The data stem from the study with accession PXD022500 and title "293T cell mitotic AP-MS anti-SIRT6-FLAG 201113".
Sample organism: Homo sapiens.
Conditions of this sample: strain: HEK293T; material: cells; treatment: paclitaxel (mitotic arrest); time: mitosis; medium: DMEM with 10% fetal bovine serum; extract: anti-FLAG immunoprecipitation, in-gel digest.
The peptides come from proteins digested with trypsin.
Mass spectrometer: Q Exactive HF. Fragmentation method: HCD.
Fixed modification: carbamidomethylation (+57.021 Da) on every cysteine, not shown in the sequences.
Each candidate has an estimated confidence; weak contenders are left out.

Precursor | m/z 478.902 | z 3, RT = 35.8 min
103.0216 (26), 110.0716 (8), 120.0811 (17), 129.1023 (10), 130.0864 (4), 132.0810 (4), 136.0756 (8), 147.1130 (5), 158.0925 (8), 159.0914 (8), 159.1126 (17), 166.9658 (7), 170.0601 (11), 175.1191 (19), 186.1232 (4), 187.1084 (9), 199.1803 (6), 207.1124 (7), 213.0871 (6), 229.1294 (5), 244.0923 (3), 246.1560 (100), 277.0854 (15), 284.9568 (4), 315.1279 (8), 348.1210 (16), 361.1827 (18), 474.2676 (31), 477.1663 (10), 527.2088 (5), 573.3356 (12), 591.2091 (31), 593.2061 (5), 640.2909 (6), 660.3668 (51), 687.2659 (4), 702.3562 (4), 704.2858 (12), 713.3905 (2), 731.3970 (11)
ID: M(ox)EAENLASVIDAR
Certainty: very strong
PTMs: oxidation on M1
Elemental formula: C58H99N17O23S
Bonds covered: 11 of 12
Organism: Homo sapiens
Neutral mass: 1433.684 Da
Marked peaks:
103.0216 26 none
110.0716 8 none
120.0811 17 none
129.1023 10 none
130.0864 4 none
132.0810 4 none
136.0756 8 none
147.1130 5 none
158.0925 8 y1-NH3
159.0914 8 none
159.1126 17 internal SV-CO
166.9658 7 none
170.0601 11 none
175.1191 19 y1
186.1232 4 none
187.1084 9 internal SV
199.1803 6 none
207.1124 7 none
213.0871 6 b2-CH4SO
229.1294 5 y2-NH3
244.0923 3 internal EN
246.1560 100 y2
277.0854 15 b2
284.9568 4 none
315.1279 8 internal AEN
348.1210 16 b3
361.1827 18 y3
474.2676 31 y4
477.1663 10 b4
527.2088 5 b5-CH4SO
573.3356 12 y5
591.2091 31 b5
593.2061 5 none
640.2909 6 b6-CH4SO
660.3668 51 y6
687.2659 4 b6-NH3
702.3562 4 none
704.2858 12 b6
713.3905 2 y7-H2O
731.3970 11 none